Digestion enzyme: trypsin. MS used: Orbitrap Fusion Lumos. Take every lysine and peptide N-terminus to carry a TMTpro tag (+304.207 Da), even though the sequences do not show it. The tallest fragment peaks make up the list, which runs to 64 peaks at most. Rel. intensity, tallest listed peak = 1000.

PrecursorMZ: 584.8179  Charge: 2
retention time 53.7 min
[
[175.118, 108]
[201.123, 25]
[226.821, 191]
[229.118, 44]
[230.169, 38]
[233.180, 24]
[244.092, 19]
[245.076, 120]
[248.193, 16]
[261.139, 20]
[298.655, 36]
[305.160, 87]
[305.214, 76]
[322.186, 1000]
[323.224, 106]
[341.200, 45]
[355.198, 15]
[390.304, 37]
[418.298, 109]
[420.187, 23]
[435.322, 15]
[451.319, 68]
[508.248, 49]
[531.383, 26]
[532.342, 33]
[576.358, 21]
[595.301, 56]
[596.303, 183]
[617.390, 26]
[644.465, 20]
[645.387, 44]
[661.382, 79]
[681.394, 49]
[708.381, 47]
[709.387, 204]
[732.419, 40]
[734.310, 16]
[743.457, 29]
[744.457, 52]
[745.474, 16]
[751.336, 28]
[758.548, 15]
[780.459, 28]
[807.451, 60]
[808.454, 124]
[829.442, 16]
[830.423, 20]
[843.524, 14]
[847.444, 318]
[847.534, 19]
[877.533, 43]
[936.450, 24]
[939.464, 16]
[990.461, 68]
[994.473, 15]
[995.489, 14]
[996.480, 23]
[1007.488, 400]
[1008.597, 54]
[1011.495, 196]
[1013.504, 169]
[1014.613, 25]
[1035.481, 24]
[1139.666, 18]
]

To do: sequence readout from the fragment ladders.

For precursor m/z 584.8179 and charge 2+: neutral mass 1167.621 Da.

y ions in order from the C-terminus, measured from water plus a proton (19.018):
y1 175.118: +156.100 = R
y2 322.186: +147.068 = F
y ion 508.248: +186.062 = a gap that could be W, or A + D, or E + G
y ion 751.336: +243.088 = a gap that could be D + Q, or E + N, or G + W
Gap from the last y ion to MH+: 417.29 = L/I with the terminal +304.21

b series | from N-terminus | start H+ (1.007):
b1 418.298: +417.291 = L/I with the terminal +304.21
b2 532.342: +114.044 = N
b3 661.382: +129.040 = E
b4 732.419: +71.037 = A
b5 847.444: +115.025 = D
What is left from the last b ion to MH+ less water: 303.17 = a gap that could be F + R

Matched peptide: LNEADFR. Calculated mass: 1167.621 Da. The ladders do not distinguish L from I.

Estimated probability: 0.99
Explained peaks:
m/z 175.12: y1
m/z 322.19: y2
m/z 508.25: y4
m/z 751.34: y6
m/z 418.30: b1
m/z 532.34: b2
m/z 661.38: b3
m/z 732.42: b4
m/z 847.44: b5
m/z 305.16: y2-NH3
m/z 420.19: y3-NH3
m/z 734.31: y6-NH3
m/z 829.44: b5-H2O
m/z 830.42: b5-NH3
m/z 390.30: a1
m/z 305.21: tag ion